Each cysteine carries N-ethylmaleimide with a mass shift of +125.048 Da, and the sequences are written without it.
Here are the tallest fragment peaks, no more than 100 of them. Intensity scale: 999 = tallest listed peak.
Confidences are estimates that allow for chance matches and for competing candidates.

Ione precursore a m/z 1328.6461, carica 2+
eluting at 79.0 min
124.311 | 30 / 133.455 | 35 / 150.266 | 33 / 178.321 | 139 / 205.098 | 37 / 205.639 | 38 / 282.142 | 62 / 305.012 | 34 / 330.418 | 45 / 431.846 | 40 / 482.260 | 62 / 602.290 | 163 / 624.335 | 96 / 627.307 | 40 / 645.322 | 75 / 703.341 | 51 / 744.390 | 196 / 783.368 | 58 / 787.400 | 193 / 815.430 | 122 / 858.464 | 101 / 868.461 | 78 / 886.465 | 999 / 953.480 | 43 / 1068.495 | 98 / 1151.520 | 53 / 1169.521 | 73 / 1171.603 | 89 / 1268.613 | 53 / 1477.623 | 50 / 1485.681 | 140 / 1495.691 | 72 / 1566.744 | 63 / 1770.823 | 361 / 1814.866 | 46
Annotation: y1 = 205.098, y6 = 602.290, y7 = 703.341, y16 = 1485.681, y19 = 1770.823, b7 = 624.335, b8 = 787.400, b9 = 886.465, b12 = 1171.603, b9-H2O = 868.461, internal PPSSL = 482.260, internal PPSSLY = 645.322
Best hit: AAPPSSLYVPSTPSQGGAGIDTPSAAAW, 90%
Chemical formula: C118H178N30O40
Mass error: -1.5 ppm
Intensity explained: 61%
Cleavages seen: 7 of 27
Protein's organism: Rhodotorula toruloides
Termini: one end was not made by the enzyme

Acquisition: Organisms in this study: Yarrowia lipolytica and Rhodotorula toruloides. The protease used was trypsin. Which fragmentation method? HCD.